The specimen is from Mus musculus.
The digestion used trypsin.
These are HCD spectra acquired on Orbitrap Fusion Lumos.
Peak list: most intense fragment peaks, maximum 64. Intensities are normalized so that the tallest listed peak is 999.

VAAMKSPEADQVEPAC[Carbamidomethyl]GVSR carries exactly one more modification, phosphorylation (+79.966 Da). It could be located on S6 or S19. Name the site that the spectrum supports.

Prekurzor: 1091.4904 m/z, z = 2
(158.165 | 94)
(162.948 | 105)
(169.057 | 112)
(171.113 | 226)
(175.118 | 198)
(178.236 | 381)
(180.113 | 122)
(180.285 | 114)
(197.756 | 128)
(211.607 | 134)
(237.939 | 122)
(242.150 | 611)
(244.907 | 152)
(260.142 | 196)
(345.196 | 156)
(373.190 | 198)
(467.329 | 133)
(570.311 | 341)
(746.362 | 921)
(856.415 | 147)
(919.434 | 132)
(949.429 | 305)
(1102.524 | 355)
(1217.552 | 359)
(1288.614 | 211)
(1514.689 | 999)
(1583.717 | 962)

Position of the modification: S6. Written out: VAAMKS[Phospho]PEADQVEPAC[Carbamidomethyl]GVSR. Agreement with y7 at 746.362, y11 at 1217.552 and y14 at 1514.689 is found for S6 but not for S19.

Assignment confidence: 99%
Labelled peaks: b2 at 171.113; y1 at 175.118; b3 at 242.150; int. MK at 260.142; a4 at 345.196; b4 at 373.190; b6-H3PO4 at 570.311; y7 at 746.362; y16-H3PO4++ at 856.415; y10 at 1102.524; y11 at 1217.552; y14 at 1514.689; y15-H3PO4 at 1583.717